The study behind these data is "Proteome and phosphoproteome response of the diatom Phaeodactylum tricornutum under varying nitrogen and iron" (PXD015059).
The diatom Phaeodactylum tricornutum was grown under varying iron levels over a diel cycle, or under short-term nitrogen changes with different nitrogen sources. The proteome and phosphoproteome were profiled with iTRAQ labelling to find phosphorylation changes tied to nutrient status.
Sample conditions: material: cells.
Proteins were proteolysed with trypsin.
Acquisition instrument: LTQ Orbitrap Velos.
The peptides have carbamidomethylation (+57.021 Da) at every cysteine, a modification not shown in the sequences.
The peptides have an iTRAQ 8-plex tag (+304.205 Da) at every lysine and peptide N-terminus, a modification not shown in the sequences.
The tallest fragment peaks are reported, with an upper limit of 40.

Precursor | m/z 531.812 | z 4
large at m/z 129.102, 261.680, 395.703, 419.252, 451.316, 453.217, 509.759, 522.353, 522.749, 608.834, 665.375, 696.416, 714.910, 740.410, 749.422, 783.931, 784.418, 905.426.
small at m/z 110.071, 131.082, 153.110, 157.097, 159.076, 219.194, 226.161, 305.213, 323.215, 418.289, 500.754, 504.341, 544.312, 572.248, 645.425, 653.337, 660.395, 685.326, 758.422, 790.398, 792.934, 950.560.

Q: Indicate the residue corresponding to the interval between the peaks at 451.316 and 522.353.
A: gap=71.037; residue=alanine (A); residue mass=71.037

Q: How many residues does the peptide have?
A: 14 amino acid residues.

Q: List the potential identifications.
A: NILAAYHELVSSAK - 99%

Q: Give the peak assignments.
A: y1 451.316, y1^2 226.161, y2 522.353, y2^2 261.680, y4 696.416, y11^2 740.410, b1 419.252, b3 645.425, b6 950.560, b7^2 544.312, b8^2 608.834, b9^2 665.375, b10^2 714.910, b11^2 758.422, b11-18^2 749.422, b12-18^2 792.934, a2 504.341, int(SA-28) 131.082, int(SA) 159.076, imm(H) 110.071, cleaved tag 305.213